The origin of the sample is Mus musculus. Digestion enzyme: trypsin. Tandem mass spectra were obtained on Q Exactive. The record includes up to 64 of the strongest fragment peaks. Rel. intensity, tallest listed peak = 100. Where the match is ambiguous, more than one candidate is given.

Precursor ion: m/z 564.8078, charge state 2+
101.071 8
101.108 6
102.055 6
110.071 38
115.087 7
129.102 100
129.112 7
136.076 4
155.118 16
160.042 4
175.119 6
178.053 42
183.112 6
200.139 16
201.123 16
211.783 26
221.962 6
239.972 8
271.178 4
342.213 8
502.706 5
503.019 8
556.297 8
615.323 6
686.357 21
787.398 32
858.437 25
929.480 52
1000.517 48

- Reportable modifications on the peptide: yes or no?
  No reportable modification.

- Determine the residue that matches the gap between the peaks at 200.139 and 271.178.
  Measured gap 71.039 versus residue mass 71.037: a match to alanine (A).

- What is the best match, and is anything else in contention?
  KAAATAANTGPR - near certain

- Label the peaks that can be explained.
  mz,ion
101.108,a1+
129.112,imm. R
175.119,y1+
183.112,b2-NH3+
200.139,b2+
271.178,b3+
342.213,b4+
556.297,parent-NH3++
615.323,y6+
686.357,y7+
787.398,y8+
858.437,y9+
929.480,y10+
1000.517,y11+

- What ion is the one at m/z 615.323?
  That's y6+ at m/z 615.323, in other words the last 6 residues (ANTGPR), charge 1+.

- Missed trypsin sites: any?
  Yes; the enzyme missed 1, after K1.

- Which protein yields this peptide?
  Centrosomal protein of 170 kDa protein B (Cep170b, Q80U49), residues 1207 to 1218.

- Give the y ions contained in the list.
  y1, y6, y7, y8, y9, y10 and y11.